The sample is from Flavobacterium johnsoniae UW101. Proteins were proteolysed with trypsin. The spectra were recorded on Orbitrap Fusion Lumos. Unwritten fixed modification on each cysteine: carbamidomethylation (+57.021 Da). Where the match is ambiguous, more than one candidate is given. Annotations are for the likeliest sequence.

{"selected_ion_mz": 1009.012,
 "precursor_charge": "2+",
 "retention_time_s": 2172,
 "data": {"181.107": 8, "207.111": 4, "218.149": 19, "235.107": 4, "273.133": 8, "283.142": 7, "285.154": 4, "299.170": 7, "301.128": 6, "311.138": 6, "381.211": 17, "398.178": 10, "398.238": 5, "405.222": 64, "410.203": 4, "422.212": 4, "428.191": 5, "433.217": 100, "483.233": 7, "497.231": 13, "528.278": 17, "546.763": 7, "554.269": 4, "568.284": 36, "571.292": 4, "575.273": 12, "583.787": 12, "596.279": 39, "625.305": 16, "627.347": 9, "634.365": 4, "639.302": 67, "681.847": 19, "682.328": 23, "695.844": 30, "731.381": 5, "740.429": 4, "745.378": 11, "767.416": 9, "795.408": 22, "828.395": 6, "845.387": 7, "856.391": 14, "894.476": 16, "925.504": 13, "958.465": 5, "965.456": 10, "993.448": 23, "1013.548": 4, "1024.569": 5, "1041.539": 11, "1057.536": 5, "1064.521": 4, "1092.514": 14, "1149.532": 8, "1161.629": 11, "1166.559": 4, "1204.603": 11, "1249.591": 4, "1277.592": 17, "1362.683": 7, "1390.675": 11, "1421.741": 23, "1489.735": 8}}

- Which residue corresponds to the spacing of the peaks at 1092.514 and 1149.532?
  The separation is 57.018, consistent with glycine (G) at residue mass 57.021.

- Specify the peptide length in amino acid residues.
  Length: 17 residues.

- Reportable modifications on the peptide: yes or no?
  Yes. Present: cyclisation to pyroglutamate on the N-terminus.

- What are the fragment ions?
  218.149 is y2+, 381.211 is y3+, 528.278 is y4+, 627.347 is y5+, 740.429 is y6+, 925.504 is y8+, 1024.569 is y9+, 1161.629 is y10+, 1421.741 is y12+, 433.217 is b4+, 596.279 is b5+, 856.391 is b7+, 993.448 is b8+, 497.231 is b8++, 1092.514 is b9+, 546.763 is b9++, 1149.532 is b10+, 575.273 is b10++, 1277.592 is b11+, 639.302 is b11++, 1390.675 is b12+, 695.844 is b12++, 1489.735 is b13+, 745.378 is b13++, 207.111 is b2-H2O+, 405.222 is a4+, 568.284 is a5+, 828.395 is a7+, 965.456 is a8+, 1064.521 is a9+, 1362.683 is a12+, 235.107 is int. YA, 273.133 is int. HY-CO, 283.142 is int. FY-CO, 285.154 is int. VGQ, 299.170 is int. GQI, 301.128 is int. HY, 311.138 is int. FY, 398.178 is int. HYP, 398.238 is int. VGQI, 410.203 is int. VFY, 422.212 is int. HVGQ, 554.269 is int. PYHVG, 682.328 is int. PYHVGQ

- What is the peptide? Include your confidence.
  [Gln->pyro-Glu]-QLAHYPYHVGQIVFYAK [0.99]

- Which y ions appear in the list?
  y2, y3, y4, y5, y6, y8, y9, y10 and y12.

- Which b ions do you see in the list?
  b4, b5, b7, b8, b9, b10, b11, b12 and b13.

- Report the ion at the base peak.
  m/z 433.217 corresponds to b4+, i.e. the first 4 residues (QLAH), charge 1+.

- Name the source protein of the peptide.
  DUF1572 domain-containing protein (Fjoh_2482, A5FH04), residues 132 to 148.